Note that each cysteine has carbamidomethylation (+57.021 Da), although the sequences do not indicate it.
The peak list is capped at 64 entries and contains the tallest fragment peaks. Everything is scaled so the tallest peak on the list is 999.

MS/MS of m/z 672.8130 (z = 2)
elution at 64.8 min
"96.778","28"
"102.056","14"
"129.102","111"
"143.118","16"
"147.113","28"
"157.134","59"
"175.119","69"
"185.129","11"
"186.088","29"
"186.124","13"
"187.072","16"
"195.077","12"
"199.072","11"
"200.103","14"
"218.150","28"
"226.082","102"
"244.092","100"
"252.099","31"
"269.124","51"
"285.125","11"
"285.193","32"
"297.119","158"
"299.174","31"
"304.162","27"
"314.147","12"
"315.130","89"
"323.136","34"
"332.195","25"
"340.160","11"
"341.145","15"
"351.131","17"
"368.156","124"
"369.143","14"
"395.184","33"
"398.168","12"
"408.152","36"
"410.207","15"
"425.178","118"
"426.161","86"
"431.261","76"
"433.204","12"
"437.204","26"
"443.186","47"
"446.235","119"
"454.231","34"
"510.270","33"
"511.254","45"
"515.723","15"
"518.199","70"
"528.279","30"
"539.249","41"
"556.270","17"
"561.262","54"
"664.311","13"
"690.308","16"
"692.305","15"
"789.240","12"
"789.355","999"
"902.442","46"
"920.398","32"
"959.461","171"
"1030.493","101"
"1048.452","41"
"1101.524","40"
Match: ENAAGIPMDAAER, 99%
Chemical formula: C54H89N17O21S; Bonds covered: 10 of 12; Source protein: Mannose-6-phosphate isomerase (manA, P00946); Organism: Escherichia coli; Neutral mass: 1343.611 Da
Explained peaks:
y1 +R	175.119
y2 +E	304.162
y4 +AA	446.235
y5 +D	561.262
y6 +M	692.305
y7 +P	789.355
y7++	395.184
y8 +I	902.442
y9 +G	959.461
y10 +A	1030.493
y11 +A	1101.524
b2 +EN	244.092
b3 +A	315.130
b5 +AG	443.186
b6 +I	556.270
b2-H2O	226.082
b3-H2O	297.119
b4-H2O	368.156
b4-NH3	369.143
b5-H2O	425.178
b5-NH3	426.161
b6-NH3	539.249
a1	102.056
a6	528.279
prec-NH3++	664.311
int. NA	186.088
int. DA	187.072
int. AAG	200.103
int. NAAG	314.147
Probable co-eluting peptide: ALNVEEQSVQETEQEER/3 at m/z 673.31, with b2 185.129, b3 299.174, y3 433.204, y5 690.308, y7 920.398, y8 1048.452

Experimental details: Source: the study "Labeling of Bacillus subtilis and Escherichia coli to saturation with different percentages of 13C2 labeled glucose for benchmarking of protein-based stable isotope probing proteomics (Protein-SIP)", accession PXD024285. Species in the dataset: Escherichia coli and Bacillus subtilis subsp. subtilis 6051-HGW. Benchmark for protein-based stable isotope probing: Escherichia coli and Bacillus subtilis pure cultures were grown to saturation labeling with glucose in which 0 to 10% was replaced by single-carbon labeled 13C2 glucose (eight levels, triplicate cultures). Proteomes were measured to test algorithms estimating 13C content of peptides. The sample: strain: K12; material: cells; medium: M9 minimal medium with glucose; treatment: glucose-2-13C labeling; dose: 0% 13C2 glucose (natural abundance). Protease: trypsin. Setup: Q Exactive Plus, HCD.